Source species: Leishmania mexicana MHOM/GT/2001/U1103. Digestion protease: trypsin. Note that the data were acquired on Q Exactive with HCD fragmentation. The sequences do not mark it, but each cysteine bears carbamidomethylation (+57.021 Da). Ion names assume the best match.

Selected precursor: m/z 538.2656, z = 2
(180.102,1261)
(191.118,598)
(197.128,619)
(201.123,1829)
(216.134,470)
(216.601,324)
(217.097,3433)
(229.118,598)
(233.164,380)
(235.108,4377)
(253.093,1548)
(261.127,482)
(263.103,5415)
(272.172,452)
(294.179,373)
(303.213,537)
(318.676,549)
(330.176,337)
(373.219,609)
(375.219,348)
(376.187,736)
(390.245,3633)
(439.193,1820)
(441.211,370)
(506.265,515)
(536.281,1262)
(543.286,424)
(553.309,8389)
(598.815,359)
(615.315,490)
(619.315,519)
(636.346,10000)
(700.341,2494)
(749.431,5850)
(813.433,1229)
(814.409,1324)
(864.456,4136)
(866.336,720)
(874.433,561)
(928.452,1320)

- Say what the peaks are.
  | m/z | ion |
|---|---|
| 303.213 | y2 +KR |
| 390.245 | y3 +S |
| 553.309 | y4 +Y |
| 700.341 | y5 +M(ox) |
| 813.433 | y6 +L |
| 928.452 | y7 +D |
| 263.103 | b2 +FD |
| 376.187 | b3 +L |
| 373.219 | y3-NH3 |
| 536.281 | y4-NH3 |
| 636.346 | y5-CH4SO |
| 749.431 | y6-CH4SO |
| 864.456 | y7-CH4SO |
| 235.108 | a2 |
| 506.265 | prec-CH4SO++ |
| 201.123 | int(DL-CO) |
| 216.134 | int(SK) |
| 229.118 | int(DL) |
| 261.127 | int(LM(ox)) |

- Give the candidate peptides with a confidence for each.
  FDLM(ox)YSKR (99%)

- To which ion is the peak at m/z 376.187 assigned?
  m/z 376.187 represents b3, namely the first 3 residues (FDL), charge 1+.